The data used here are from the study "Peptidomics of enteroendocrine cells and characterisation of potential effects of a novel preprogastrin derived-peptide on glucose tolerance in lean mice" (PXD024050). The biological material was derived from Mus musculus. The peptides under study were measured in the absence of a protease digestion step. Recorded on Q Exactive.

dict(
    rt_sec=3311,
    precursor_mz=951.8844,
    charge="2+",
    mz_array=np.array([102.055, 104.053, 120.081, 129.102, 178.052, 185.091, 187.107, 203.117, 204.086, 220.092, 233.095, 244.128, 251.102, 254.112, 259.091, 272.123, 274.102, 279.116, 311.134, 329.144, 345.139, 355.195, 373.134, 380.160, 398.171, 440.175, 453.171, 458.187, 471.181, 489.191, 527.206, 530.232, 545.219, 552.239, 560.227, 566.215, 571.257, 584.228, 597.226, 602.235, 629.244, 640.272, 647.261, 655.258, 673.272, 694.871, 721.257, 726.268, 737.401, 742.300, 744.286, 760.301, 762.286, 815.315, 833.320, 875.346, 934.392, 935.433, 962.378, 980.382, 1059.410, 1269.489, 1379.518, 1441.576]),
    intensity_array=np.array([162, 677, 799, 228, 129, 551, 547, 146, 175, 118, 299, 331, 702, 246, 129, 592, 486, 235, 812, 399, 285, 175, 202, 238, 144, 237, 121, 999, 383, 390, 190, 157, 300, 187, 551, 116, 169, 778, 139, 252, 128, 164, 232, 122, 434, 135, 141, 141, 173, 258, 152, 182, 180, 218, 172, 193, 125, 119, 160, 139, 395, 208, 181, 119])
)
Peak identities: [(251.102, "y2"), (398.171, "y3"), (185.091, "b2"), (272.123, "b3"), (329.144, "b4"), (458.187, "b5"), (545.219, "b6"), (602.235, "b7"), (673.272, "b8"), (760.301, "b9"), (102.055, "y1-H2O"), (233.095, "y2-H2O"), (380.160, "y3-H2O"), (254.112, "b3-H2O"), (311.134, "b4-H2O"), (440.175, "b5-H2O"), (527.206, "b6-H2O"), (584.228, "b7-H2O"), (655.258, "b8-H2O"), (742.300, "b9-H2O"), (244.128, "a3"), (259.091, "internal EE"), (274.102, "internal SGE"), (279.116, "internal FM"), (345.139, "internal ASGE"), (104.053, "imm M"), (120.081, "imm F")]
ID: [+42.0106]-AASGESGASGGGGSTEEAFMT (very high, 99%)
Theoretical neutral mass: 1901.7585 Da
Mass error: -2.2 ppm
Explained intensity: 59%
Cleavages seen: 10 of 20
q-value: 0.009
Source protein: DnaJ homolog subfamily C member 8 (Dnajc8, Q6NZB0)
Taxon: Mus musculus
Measured neutral mass: 1901.754 Da
Order not shown by the fragments: A1-A2, G10-A18, M20-T21